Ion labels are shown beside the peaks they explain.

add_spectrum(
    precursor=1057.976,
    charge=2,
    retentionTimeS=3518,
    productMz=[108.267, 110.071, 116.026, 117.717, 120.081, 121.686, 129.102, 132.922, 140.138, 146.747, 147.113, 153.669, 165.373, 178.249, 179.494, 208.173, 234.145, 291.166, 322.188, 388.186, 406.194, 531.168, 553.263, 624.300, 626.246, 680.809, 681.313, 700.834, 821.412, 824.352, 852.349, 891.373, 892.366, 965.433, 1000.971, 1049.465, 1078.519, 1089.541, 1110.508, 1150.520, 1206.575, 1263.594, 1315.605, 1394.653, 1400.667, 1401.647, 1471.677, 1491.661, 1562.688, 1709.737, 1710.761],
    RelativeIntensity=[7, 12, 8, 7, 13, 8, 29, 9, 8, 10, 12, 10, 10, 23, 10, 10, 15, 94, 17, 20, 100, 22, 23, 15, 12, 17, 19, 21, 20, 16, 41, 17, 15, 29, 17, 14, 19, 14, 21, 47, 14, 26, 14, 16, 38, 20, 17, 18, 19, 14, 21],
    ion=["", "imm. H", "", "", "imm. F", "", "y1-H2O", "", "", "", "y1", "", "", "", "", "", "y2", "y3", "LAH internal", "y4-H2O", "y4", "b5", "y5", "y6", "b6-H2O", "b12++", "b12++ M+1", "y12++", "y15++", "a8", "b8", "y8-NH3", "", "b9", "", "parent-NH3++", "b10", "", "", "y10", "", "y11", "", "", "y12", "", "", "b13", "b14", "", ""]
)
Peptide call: DDQDGLAHLLEH(+15.99)MAFN(+0.98)GSK
Assignment confidence: 0.50
Alternative assignments: DDQDGLAHLLEHM(+15.99)AFN(+0.98)GSK (confidence 0.45)
The fragments leave the site open.

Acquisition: In terms of species, the sample is from Prevotella intermedia ATCC 25611 = DSM 20706. Recorded for this sample: strain: ATCC 25611. The protein sample was treated with trypsin for digestion. The instrument in this experiment was Orbitrap Fusion Lumos.